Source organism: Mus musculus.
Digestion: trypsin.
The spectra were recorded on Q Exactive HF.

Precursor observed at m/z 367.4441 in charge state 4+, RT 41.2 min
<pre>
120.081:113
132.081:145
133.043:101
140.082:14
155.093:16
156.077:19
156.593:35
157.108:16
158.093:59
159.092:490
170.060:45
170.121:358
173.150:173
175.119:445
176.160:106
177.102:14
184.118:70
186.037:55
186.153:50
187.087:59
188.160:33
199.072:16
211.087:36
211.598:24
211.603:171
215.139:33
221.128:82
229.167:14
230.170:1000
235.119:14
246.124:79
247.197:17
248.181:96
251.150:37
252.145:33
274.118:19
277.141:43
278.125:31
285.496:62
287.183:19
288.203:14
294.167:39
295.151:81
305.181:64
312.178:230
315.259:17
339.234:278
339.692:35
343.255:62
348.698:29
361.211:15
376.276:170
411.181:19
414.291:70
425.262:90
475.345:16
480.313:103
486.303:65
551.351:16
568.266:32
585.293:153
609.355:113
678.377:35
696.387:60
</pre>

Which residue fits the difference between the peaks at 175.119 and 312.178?
Spacing 137.059 -> histidine (H), residue mass 137.059.

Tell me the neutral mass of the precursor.
1465.747 Da, which is the difference m/z − 1.00728 multiplied by 4.

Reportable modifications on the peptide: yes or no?
Yes. Reportable: a TMT 6/10/11-plex tag on the N-terminus and carbamidomethylation on C6.

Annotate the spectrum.
ion	m/z
Imm-C(cam)	133.04
y2++	156.59
y1-H2O	157.11
y1-NH3	158.09
Imm-W	159.09
y1	175.12
b1++	184.12
intact tag	230.17
y2-H2O	294.17
y2-NH3	295.15
b3++	305.18
y2	312.18
a1	339.23
b4-H2O++	339.69
b4++	348.70
int(C[+57.0215]IH)	411.18
y3	425.26
b2	480.31
y4-NH3	568.27
y4	585.29
b3	609.36
b4-H2O	678.38
b4	696.39

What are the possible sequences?
- [+229.1629]-HLESWC[+57.0215]IHR: 99%

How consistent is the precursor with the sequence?
The error is +1.5 ppm, given a calculated m/z of 367.4436.

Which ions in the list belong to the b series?
b1, b2, b3 and b4.